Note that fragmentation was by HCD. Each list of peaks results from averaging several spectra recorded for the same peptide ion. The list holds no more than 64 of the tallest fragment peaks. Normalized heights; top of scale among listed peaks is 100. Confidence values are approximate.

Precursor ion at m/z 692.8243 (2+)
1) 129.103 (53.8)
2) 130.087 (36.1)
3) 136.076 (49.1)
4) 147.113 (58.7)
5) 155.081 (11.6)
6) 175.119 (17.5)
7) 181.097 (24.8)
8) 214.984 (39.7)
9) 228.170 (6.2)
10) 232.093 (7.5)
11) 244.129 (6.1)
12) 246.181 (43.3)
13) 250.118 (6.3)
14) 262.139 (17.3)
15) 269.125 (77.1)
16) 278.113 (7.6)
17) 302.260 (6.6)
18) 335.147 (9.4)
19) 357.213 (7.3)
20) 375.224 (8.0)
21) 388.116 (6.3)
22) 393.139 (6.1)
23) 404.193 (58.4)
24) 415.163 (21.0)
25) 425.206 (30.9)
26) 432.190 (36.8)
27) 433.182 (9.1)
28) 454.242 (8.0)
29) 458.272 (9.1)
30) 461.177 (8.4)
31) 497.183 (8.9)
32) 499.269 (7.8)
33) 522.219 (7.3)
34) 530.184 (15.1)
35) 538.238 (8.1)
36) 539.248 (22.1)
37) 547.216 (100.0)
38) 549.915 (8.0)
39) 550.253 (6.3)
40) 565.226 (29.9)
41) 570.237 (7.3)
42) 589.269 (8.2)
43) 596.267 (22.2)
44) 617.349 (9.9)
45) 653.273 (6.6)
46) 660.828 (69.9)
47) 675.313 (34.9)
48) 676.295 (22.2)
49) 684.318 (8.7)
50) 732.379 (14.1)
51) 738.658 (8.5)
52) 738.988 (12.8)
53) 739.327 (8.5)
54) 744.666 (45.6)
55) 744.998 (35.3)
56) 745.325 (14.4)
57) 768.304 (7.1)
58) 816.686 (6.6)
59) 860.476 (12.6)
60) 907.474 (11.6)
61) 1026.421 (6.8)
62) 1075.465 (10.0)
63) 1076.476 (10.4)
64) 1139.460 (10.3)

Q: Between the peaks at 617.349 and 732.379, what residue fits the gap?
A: The spacing comes out at 115.030. That corresponds to aspartate (D), residue mass 115.027.

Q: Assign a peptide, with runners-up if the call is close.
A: Q[Gln->pyro-Glu]EM[Oxidation]HKDLEEVK - high

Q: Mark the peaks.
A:
y1-H2O	129.103
y1-NH3	130.087
y1	147.113
y2-H2O	228.170
y2	246.181
y3-H2O	357.213
y3	375.224
b3	388.116
b7-H2O^2	432.190
b4-CH4SO	461.177
y8^2	499.269
b9^2	570.237
b5-CH4SO	589.269
y5	617.349
b5	653.273
p-CH4SO^2	660.828
p-NH3^2	684.318
y6	732.379
b6	768.304
y7	860.476
b9-CH4SO	1075.465
b9-CH4SO+i	1076.476
b9	1139.460

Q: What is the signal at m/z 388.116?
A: That peak, m/z 388.116, is b3: the first 3 residues (QEM), charge 1+.